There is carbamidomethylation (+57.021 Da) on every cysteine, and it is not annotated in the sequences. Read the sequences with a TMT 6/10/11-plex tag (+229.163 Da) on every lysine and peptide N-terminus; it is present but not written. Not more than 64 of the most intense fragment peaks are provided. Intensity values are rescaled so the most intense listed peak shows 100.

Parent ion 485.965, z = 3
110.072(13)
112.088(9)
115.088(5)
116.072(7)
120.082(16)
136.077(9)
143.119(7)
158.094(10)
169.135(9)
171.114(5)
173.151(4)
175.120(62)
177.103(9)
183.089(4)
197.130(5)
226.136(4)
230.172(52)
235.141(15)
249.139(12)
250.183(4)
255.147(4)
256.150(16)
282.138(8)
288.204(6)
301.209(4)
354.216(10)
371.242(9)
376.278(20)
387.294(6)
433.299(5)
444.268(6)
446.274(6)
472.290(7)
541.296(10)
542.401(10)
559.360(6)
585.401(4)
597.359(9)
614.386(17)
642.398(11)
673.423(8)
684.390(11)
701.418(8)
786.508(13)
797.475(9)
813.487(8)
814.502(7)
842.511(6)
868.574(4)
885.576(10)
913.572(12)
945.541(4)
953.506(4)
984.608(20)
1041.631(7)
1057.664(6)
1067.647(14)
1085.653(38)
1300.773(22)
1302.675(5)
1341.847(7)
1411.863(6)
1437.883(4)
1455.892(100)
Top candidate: IRDSLVATPVR
Probability correct: 0.99
Close rivals: nothing close
Calculated mass: 1454.8772 Da; Cleavages seen: 8 of 10; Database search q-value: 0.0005; Organism: Cupriavidus necator; Neutral mass: 1454.873 Da; Order taken from the database: I1-R2, P9-V10
Explained peaks:
- 175.12: y1
- 371.24: y3
- 472.29: y4
- 642.40: y6
- 842.51: y8
- 250.18: b2^2
- 614.39: b3
- 701.42: b4
- 814.50: b5
- 913.57: b6
- 984.61: b7
- 1085.65: b8
- 158.09: y1-NH3
- 354.22: y3-NH3
- 597.36: b3-NH3
- 684.39: b4-NH3
- 797.48: b5-NH3
- 1067.65: b8-H2O
- 673.42: a4
- 786.51: a5
- 885.58: a6
- 1057.66: a8
- 1455.89: prec
- 112.09: R-NH3 immonium
- 230.17: intact tag

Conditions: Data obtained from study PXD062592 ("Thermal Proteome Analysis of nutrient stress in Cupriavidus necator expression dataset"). Biological source: Cupriavidus necator H16. The sample: strain: H16; material: cells. Digestion of the proteins employed trypsin. Run on Q Exactive. Where isotope peaks gave a fragment's charge, it was converted to its singly charged m/z.